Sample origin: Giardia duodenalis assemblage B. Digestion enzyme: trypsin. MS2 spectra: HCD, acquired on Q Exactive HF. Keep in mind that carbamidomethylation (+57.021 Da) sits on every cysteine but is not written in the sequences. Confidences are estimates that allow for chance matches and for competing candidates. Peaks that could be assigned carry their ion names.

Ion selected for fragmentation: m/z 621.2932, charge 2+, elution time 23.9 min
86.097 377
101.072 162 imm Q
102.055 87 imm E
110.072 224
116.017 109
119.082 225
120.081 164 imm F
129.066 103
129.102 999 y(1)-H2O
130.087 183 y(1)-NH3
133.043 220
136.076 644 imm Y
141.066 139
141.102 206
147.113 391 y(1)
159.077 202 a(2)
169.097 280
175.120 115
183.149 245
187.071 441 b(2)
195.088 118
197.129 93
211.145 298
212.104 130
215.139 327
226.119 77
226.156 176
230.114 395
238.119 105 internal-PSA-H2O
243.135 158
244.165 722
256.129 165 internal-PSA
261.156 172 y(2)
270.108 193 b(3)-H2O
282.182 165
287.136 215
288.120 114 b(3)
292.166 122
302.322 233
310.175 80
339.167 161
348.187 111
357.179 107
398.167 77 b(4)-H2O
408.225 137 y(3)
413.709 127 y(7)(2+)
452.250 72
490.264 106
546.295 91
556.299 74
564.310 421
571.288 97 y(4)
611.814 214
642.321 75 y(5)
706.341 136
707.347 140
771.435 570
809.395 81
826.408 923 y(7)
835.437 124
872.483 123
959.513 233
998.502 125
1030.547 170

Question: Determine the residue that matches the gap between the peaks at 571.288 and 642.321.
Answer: A residue mass of 71.037, that of alanine (A), matches the observed gap of 71.033.

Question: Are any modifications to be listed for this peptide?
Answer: No, none to report.

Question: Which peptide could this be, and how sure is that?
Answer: GETQPSAYFNK (confidence 0.99)
Probable second peptide in the scan: LPASTPALAASNK (2+), giving b(2) 211.145 | b(3) 282.182 | y(3) 348.187 | y(5) 490.264 | y(8) 771.435 | y(9) 872.483 | y(10) 959.513 | y(11) 1030.547